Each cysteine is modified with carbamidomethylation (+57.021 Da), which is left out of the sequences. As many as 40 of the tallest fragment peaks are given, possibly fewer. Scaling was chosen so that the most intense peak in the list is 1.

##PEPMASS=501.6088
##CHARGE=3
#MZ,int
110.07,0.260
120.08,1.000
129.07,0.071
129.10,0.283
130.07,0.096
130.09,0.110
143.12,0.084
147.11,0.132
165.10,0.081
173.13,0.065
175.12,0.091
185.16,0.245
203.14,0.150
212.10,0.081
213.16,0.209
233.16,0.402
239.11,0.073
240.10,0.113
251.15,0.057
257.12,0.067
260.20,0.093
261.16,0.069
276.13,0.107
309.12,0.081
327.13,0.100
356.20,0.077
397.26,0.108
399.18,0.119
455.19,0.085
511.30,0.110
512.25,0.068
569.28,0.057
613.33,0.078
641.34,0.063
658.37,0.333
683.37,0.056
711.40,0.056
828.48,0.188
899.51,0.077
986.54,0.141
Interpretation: LFQQSAGIFNHLK, probability 99%
Modifications: none
Explained intensity: 63%
Organism: Aedes aegypti
Measured neutral mass: 1501.805 Da
Residues whose order the peaks leave open: L1-F2, A6-I8
Assigned peaks: Imm-H at 110.07; Imm-F at 120.08; int(AG) at 129.07; y1-H2O at 129.10; y1-NH3 at 130.09; y1 at 147.11; a2 at 233.16; int(HL) at 251.15; int(QQ) at 257.12; y2 at 260.20; b2 at 261.16; int(FQ) at 276.13; y3 at 397.26; int(FNH) at 399.18; y4 at 511.30; y5-NH3 at 641.34; y5 at 658.37; y8 at 899.51; y9 at 986.54

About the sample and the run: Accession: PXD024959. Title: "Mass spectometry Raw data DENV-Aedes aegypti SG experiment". The study covers Aedes aegypti and Dengue virus. Protein cleavage by trypsin.